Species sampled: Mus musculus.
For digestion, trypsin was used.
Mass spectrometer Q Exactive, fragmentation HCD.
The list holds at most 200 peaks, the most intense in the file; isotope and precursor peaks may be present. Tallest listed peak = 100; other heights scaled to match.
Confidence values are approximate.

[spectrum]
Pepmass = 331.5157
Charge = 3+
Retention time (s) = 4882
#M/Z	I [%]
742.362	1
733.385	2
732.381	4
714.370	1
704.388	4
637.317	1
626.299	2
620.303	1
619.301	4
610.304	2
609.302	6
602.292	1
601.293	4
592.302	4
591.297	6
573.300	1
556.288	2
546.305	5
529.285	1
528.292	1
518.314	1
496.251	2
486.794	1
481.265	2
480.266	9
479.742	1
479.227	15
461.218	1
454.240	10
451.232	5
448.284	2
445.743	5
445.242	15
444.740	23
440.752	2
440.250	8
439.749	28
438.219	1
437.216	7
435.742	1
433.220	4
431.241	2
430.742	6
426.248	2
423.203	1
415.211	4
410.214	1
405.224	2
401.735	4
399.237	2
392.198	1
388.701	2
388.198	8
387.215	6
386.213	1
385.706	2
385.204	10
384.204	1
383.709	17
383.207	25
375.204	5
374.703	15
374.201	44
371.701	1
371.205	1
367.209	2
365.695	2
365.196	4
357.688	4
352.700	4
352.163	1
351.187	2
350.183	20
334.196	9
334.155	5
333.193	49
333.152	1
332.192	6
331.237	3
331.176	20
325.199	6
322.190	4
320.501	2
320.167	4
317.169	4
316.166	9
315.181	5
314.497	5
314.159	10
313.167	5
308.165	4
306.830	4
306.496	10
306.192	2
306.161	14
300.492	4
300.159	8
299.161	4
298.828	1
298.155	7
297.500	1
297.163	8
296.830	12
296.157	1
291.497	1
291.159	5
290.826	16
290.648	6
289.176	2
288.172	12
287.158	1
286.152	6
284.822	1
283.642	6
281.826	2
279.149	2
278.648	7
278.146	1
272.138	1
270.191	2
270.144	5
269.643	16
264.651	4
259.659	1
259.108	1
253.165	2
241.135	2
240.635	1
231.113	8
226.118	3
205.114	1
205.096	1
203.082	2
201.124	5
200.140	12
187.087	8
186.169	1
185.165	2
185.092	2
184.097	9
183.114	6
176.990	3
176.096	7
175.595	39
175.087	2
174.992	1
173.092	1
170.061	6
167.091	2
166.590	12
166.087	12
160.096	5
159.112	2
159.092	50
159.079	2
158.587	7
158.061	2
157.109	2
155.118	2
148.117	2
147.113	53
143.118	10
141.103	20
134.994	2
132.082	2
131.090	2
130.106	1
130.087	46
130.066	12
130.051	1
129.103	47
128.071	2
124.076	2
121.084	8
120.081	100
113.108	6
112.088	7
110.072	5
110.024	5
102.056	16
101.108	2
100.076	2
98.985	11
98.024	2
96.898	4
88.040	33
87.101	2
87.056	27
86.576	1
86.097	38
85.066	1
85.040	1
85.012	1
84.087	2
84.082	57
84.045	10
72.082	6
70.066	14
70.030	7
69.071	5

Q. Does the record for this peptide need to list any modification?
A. No reportable modification.

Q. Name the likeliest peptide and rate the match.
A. NLREFWK
Est. probability: 0.99

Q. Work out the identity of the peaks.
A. 84.045 imm. E-H2O, 84.082 imm. K-NH3, 86.097 imm. L/I, 87.056 a1, 87.101 imm. L/I iso1, 101.108 imm. K, 102.056 imm. E, 112.088 imm. R-NH3, 120.081 imm. F, 121.084 imm. F iso1, 129.103 y1-H2O, 130.087 y1-NH3, 131.090 y1-NH3 iso1, 147.113 y1, 148.117 y1 iso1, 158.587 y2-NH3++, 159.092 imm. W, 160.096 imm. W iso1, 200.140 a2, 240.635 y3++, 270.191 int(LR), 286.152 int(RE), 287.158 int(RE) iso1, 306.161 int(FW-CO), 315.181 y2-H2O, 316.166 y2-NH3, 317.169 y2-NH3 iso1, 333.193 y2, 334.155 int(FW), 334.196 y2 iso1, 367.209 b3-NH3, 374.201 y5-H2O++, 374.703 y5-H2O++ iso1, 375.204 y5-H2O++ iso2, 383.207 y5++, 383.709 y5++ iso1, 399.237 int(LRE), 415.211 int(REF-H2O), 430.742 y6-H2O++, 431.241 y6-H2O++ iso1, 433.220 int(REF), 439.749 y6++, 440.250 y6++ iso1, 440.752 y6++ iso2, 480.266 y3, 481.265 y3 iso1, 496.251 b4-NH3, 546.305 int(LREF), 591.297 y4-H2O, 592.302 y4-H2O iso1, 609.302 y4, 610.304 y4 iso1, 619.301 int(REFW), 620.303 int(REFW) iso1